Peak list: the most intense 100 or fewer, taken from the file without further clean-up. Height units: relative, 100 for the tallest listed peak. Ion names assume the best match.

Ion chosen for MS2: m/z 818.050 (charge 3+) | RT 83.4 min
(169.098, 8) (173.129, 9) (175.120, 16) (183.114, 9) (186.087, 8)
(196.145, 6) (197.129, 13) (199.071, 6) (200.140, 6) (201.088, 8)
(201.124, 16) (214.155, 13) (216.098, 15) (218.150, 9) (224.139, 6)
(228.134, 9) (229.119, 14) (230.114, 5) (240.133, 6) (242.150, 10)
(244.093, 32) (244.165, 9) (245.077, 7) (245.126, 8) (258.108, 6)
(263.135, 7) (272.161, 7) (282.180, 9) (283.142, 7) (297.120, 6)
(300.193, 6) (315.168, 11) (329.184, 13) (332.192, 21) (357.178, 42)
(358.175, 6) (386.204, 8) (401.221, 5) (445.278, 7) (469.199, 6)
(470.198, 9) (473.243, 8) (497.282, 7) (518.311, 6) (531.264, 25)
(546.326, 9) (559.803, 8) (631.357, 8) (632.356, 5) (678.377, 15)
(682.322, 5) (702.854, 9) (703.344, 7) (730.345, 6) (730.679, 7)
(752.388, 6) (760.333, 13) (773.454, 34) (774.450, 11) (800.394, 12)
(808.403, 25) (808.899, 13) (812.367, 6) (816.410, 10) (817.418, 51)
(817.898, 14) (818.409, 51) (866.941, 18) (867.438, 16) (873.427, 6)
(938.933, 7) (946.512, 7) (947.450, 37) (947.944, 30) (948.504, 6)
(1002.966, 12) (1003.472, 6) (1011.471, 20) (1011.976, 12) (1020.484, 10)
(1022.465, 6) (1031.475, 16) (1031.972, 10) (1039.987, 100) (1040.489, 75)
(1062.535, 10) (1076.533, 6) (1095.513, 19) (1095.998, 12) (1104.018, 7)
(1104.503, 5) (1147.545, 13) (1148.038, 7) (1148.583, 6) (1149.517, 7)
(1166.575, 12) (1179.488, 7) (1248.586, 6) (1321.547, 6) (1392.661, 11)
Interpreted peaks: y1 = 175.120 | int(TQV) = 329.184 | y4 = 531.264 | y11++ = 702.854 | y12++ = 752.388 | y6 = 760.333 | parent-NH3+++ = 812.367 | y13++ = 816.410 | y14++ = 866.941 | y14++ iso1 = 867.438 | y7 = 873.427 | y16-NH3++ = 1002.966 | y16-NH3++ iso1 = 1003.472 | y16++ = 1011.471 | y16++ iso1 = 1011.976 | y8 = 1020.484 | y17-NH3++ = 1031.475 | y17-NH3++ iso1 = 1031.972 | y17++ = 1039.987 | y17++ iso1 = 1040.489 | y18-NH3++ = 1095.513 | y18++ = 1104.018 | y19++ = 1147.545 | y19++ iso1 = 1148.038 | y9 = 1149.517 | y10 = 1248.586
Sequences that fit:
1. TGSQGQ[Deamidated]C[Carbamidomethyl]TQVRVEFINDQNNR (confidence 60%)
2. TGSQGQC[Carbamidomethyl]TQ[Deamidated]VRVEFINDQNNR (confidence 35%)
Positional isomers that this scan does not fully resolve.
From protein: Small ribosomal subunit protein eS28 (rps-28, Q95Y04)

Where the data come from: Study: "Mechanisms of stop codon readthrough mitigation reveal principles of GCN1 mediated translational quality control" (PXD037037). Organisms in this study: Caenorhabditis elegans and Homo sapiens. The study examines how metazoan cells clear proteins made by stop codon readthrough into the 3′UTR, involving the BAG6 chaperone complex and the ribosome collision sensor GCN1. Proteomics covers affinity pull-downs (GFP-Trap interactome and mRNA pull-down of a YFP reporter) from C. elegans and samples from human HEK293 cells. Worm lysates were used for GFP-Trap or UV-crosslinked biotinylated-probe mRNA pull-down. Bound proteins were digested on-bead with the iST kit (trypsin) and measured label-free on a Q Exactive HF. The protease used was trypsin. Instrument used: Q Exactive HF. Fragmentation used: HCD.